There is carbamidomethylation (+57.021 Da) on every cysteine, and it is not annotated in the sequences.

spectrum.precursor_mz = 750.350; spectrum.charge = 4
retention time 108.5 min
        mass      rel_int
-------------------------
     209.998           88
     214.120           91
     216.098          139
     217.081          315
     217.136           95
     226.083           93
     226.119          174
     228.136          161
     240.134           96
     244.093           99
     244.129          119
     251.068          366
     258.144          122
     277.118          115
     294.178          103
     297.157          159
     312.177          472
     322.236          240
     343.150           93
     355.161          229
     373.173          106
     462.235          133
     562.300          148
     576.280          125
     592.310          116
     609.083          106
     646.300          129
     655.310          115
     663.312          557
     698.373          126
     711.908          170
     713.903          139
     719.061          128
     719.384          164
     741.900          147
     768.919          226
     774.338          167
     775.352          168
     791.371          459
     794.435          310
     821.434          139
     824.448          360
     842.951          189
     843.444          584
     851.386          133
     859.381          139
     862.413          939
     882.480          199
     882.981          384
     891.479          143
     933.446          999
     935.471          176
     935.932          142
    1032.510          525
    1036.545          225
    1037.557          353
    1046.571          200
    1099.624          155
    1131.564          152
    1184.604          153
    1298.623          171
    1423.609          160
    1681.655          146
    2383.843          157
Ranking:
1. N[Deamidated]SQDDYDEERKTNLSAVVAAQSNWEK (tentative, 45%)
2. NSQDDYDEERKTN[Deamidated]LSAVVAAQSNWEK (doubtful, 20%)
3. NSQDDYDEERKTNLSAVVAAQSNWEK selected as M+1 (doubtful, 15%)
4. NSQ[Deamidated]DDYDEERKTNLSAVVAAQSNWEK (doubtful, 5%)
Source protein: Signal recognition particle subunit SRP72 (SRP72, O76094)
Peak labels under the best match: y2-H2O (258.144); y3 (462.235); y4 (576.280); y5 (663.312); y6-NH3 (774.338); y6 (791.371); y7 (862.413); y8 (933.446); y9 (1032.510); y11-H2O (1184.604)

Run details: The sample was sourced from Homo sapiens. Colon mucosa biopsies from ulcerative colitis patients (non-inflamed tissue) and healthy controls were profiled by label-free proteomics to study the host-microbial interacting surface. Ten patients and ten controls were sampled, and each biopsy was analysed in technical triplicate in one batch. Recorded for this sample: material: colon mucosa biopsy (sigmoid); clinical group: ulcerative colitis (non-inflamed tissue); method: nanoLC C18, Q Exactive Plus, positive DDA, label-free. The proteins had been digested by trypsin. Method used for fragmentation: HCD.